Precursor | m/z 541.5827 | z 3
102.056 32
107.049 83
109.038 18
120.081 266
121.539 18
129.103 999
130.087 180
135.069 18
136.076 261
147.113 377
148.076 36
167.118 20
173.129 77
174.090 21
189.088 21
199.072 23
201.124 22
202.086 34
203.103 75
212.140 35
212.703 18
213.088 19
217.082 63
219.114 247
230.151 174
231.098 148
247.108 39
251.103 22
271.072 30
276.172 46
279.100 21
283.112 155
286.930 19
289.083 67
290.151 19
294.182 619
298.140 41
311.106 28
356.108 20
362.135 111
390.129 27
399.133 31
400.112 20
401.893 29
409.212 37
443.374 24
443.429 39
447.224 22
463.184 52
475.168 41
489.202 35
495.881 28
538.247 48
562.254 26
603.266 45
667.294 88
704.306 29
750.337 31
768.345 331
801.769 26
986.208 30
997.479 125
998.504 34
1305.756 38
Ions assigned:
147.11: y1
294.18: y2
409.21: y3
538.25: y4
667.29: y5
768.35: y6
997.48: y8
311.11: b2
129.10: y1-H2O
130.09: y1-NH3
276.17: y2-H2O
750.34: y6-H2O
247.11: b2-CH4SO
362.14: b3-CH4SO
463.18: b4-CH4SO
562.25: b5-CH4SO
283.11: a2
173.13: internal TV-CO
189.09: internal DT-CO
199.07: internal DT-H2O
201.12: internal TV
203.10: internal TE-CO
212.14: internal TK-H2O
213.09: internal TE-H2O
217.08: internal DT
230.15: internal TK
231.10: internal TE
251.10: internal YD-CO
279.10: internal YD
475.17: internal TEED
102.06: immonium E
120.08: immonium F
136.08: immonium Y
Putative peptide: M(+15.99)YDTVTKTEEDFK
Certainty: 99%
Mods: oxidation on M1
Formula: C70H107N15O27S
Theoretical neutral mass: 1621.7182 Da
Bond coverage: 8 of 12
Protein: Glutaconate CoA-transferase subunit A (HMPREF9195_01431, A0AA87NU66)
Precursor neutral mass: 1621.726 Da
Stretches of unproven order: M1-Y2, D3-V5, T6-K7

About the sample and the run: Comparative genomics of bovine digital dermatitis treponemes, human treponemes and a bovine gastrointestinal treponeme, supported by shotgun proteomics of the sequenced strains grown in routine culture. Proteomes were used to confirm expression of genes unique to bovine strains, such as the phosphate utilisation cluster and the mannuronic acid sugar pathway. Sample conditions: material: cell pellet. The enzyme used for digestion was trypsin. Acquisition was done on Q Exactive.